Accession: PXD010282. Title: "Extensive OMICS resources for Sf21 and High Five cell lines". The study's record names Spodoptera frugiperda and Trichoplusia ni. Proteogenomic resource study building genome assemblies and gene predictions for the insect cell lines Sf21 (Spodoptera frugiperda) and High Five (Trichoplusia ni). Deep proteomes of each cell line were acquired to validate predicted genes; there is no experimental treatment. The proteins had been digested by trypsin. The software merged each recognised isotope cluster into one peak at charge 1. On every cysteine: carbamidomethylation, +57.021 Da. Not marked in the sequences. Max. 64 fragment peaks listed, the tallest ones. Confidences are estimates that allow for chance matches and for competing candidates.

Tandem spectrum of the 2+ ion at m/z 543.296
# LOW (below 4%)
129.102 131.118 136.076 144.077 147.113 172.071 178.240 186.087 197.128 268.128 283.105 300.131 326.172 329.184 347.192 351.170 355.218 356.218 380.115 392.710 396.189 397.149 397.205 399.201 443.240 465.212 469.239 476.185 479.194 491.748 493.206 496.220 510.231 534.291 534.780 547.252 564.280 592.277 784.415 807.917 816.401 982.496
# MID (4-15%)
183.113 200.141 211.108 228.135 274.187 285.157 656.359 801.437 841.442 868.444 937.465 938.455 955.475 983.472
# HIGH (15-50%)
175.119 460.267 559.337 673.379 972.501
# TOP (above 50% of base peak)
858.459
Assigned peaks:
y1: 175.119
y2: 274.187
y3: 460.267
y4: 559.337
y5: 673.379
y6: 801.437
y7: 858.459
y8: 972.501
b2: 228.135
b3: 285.157
y3-NH3: 443.240
y5-NH3: 656.359
y6-NH3: 784.415
y6-NH3²⁺: 392.710
y8-NH3: 955.475
b2-NH3: 211.108
b3-NH3: 268.128
b4-NH3: 396.189
b5-NH3: 510.231
a2: 200.141
precursor-H2O²⁺: 534.291
precursor-NH3²⁺: 534.780
int(NG-CO): 144.077
int(NG): 172.071
int(GQ): 186.087
int(NGQ): 300.131
int(GQNV): 399.201
Suggested sequence: LNGQNVWVR 0.99
Mods: none
Molecular formula: C48H76N16O13
Matched intensity: 81%
Observed mass: 1084.577 Da